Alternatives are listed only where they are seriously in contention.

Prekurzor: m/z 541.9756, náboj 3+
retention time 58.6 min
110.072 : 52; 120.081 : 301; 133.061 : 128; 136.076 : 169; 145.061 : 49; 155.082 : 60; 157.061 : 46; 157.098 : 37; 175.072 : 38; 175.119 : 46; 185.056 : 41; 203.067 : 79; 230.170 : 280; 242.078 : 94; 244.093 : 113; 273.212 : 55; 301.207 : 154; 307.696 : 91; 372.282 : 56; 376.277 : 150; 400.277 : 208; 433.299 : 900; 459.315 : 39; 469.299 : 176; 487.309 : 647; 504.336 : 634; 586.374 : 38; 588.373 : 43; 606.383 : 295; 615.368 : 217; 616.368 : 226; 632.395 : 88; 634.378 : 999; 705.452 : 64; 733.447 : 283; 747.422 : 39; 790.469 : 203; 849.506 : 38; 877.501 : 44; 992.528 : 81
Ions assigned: y(1) +K[TMT6plex] = 376.277, y(2) +G = 433.299, y(3) +A = 504.336, y(4) +Q = 632.395, y(5) +D = 747.422, b(1) +[TMT6plex]-A = 301.207, b(2) +V = 400.277, b(3) +S = 487.309, b(4) +F = 634.378, b(5) +V = 733.447, b(6) +G = 790.469, b(7) +S = 877.501, b(8) +D = 992.528, y(4)-NH3 = 615.368, b(3)-H2O = 469.299, b(4)-H2O = 616.368, a(1) = 273.212, a(2) = 372.282, a(3) = 459.315, a(4) = 606.383, a(5) = 705.452, a(7) = 849.506, int(GS) = 145.061, int(VG) = 157.098, int(SD-CO) = 175.072, int(SD-H2O) = 185.056, int(SD) = 203.067, int(DQ) = 244.093, imm. F = 120.081, whole tag = 230.170
Candidate sequences:
1) [TMT6plex]-AVSFVGSDQAGK[TMT6plex] | high
Mods: a TMT 6/10/11-plex tag on the N-terminus and a TMT 6/10/11-plex tag on K12
Elemental formula: C66[13C]8H120N16[15N]2O22
Monoisotopic mass: 1622.9034 Da
Precursor mass error: +1.0 ppm
Matched intensity: 90%
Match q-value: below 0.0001
Neutral mass: 1622.905 Da

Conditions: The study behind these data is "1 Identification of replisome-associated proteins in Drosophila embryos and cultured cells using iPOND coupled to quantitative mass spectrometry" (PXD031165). The material is from Drosophila melanogaster. EdU pulse (about 10 min) or thymidine chase (30 min), formaldehyde fixation, click biotinylation, streptavidin capture; trypsin digestion, TMT10plex labelling, MudPIT LC-MS/MS on Exploris 480 (embryos) or Q Exactive HF (S2 cells), Proteome Discoverer search results. Cleaved with trypsin. How were the ions fragmented? By HCD.